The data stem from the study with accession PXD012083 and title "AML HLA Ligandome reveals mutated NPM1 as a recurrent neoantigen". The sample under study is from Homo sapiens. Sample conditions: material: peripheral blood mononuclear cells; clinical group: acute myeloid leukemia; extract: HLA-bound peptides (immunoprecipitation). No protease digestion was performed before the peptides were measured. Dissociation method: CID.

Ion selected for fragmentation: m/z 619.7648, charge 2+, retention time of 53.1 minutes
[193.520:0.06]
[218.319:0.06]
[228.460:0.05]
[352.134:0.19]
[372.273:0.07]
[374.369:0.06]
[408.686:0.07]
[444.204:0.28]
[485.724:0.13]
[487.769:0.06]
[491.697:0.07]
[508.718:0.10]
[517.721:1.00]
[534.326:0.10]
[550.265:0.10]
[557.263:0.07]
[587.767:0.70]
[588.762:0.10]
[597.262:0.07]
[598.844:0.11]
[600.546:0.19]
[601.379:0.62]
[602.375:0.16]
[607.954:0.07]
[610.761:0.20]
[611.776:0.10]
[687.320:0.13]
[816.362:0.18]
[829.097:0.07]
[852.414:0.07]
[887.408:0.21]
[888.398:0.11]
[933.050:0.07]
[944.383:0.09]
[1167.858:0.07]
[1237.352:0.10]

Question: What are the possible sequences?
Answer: RTYEHEAM[Oxidation]W (confidence 98%)

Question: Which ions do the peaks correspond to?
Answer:
m/z 352.134: y2
m/z 408.686: b6^2
m/z 444.204: b7^2
m/z 508.718: b8-18^2
m/z 517.721: b8^2
m/z 550.265: b4
m/z 587.767: parent-64^2
m/z 610.761: parent-18^2
m/z 687.320: b5
m/z 816.362: b6
m/z 887.408: b7